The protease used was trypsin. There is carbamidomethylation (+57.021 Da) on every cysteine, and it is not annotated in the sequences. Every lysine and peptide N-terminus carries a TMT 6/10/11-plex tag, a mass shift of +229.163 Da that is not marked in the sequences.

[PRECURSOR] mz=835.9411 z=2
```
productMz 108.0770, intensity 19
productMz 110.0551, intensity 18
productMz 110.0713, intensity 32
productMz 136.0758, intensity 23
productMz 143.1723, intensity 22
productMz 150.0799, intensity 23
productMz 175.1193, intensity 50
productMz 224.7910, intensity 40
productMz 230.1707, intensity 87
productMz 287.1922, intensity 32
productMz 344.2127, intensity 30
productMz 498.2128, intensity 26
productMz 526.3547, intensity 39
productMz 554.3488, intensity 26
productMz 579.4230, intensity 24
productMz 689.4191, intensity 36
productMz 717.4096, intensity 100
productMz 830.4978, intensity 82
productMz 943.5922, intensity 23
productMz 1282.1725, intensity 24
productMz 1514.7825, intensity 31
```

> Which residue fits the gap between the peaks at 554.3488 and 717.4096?
The residue matching the gap of 163.0608 is tyrosine (Y), residue mass 163.0633.

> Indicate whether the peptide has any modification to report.
No, none.

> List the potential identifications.
GGPIYIITEYCR (very strong)

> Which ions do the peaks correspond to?
136.0758	Imm-Y
175.1193	y1
230.1707	whole tag
287.1922	b1
344.2127	b2
498.2128	y3
526.3547	a4
554.3488	b4
689.4191	a5
717.4096	b5
830.4978	b6
943.5922	b7